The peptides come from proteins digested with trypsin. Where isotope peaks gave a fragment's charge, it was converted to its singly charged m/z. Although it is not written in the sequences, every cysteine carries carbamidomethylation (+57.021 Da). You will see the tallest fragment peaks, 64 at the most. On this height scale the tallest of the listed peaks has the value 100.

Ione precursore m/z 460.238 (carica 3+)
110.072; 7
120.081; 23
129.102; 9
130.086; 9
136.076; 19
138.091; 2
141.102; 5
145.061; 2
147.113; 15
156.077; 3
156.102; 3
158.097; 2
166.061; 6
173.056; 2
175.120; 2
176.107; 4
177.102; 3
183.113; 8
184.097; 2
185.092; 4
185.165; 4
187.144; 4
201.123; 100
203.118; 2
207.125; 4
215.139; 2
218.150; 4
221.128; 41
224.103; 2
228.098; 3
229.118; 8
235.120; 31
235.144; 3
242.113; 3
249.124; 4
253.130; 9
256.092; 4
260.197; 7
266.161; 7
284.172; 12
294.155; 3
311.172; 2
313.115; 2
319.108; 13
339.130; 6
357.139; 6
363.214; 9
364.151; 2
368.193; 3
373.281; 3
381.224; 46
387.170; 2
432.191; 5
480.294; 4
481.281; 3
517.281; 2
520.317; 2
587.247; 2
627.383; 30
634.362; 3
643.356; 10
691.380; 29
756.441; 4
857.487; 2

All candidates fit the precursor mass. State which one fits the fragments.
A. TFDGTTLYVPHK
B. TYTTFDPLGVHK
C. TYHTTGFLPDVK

A - TFDGTTLYVPHK.

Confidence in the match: 99%
Peak identities: 381.224 (y3); 221.128 (a2); 120.081 (imm F); 136.076 (imm Y); 147.113 (y1); 284.172 (y2); 643.356 (y5); 130.086 (y1-NH3); 129.102 (y1-H2O); 363.214 (y3-H2O); 266.161 (y2-H2O); 110.072 (imm H); 480.294 (y4); 249.124 (b2); 756.441 (y6); 857.487 (y7); 364.151 (b3)